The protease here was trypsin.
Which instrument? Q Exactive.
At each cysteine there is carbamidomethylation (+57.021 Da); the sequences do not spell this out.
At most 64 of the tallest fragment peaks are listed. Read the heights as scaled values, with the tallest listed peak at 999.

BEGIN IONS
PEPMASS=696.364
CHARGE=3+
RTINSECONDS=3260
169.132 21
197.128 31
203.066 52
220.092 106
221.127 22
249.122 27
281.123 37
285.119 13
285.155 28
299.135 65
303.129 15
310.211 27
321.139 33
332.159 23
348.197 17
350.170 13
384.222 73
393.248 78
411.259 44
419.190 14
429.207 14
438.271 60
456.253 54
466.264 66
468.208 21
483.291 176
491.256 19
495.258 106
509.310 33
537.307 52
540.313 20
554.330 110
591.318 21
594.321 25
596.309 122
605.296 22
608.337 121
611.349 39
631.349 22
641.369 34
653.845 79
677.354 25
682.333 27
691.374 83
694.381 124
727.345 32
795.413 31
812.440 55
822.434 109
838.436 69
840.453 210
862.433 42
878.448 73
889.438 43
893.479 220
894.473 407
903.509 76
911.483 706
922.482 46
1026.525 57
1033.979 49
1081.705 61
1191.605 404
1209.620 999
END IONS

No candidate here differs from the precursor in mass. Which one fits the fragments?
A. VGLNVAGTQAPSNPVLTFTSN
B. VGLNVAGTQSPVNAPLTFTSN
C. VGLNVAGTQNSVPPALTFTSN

Answer: A

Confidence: 99%
Fragment assignments: 1209.620 [b(13)], 911.483 [b(10)], 894.473 [b(10)-NH3], 1191.605 [b(13)-H2O], 893.479 [b(10)-H2O], 840.453 [b(9)], 483.291 [b(5)], 694.381 [b(8)-H2O], 608.337 [PSNPVL internal], 554.330 [b(6)], 822.434 [b(9)-H2O], 495.258 [PSNPV internal], 220.092 [y(2)], 384.222 [b(4)], 878.448 [y(8)], 466.264 [b(5)-NH3], 299.135 [PSN internal], 203.066 [y(2)-NH3], 537.307 [b(6)-NH3], 411.259 [PVLT internal], 611.349 [b(7)], 281.123 [PSN-H2O internal], 321.139 [y(3)], 197.128 [PV internal], 285.155 [GLN internal], 249.122 [TF internal], 310.211 [PVL internal], 682.333 [y(6)], 594.321 [b(7)-NH3], 332.159 [TFT-H2O internal], 221.127 [TF-CO internal], 169.132 [PV-CO internal], 468.208 [y(4)], 303.129 [y(3)-H2O], 350.170 [TFT internal]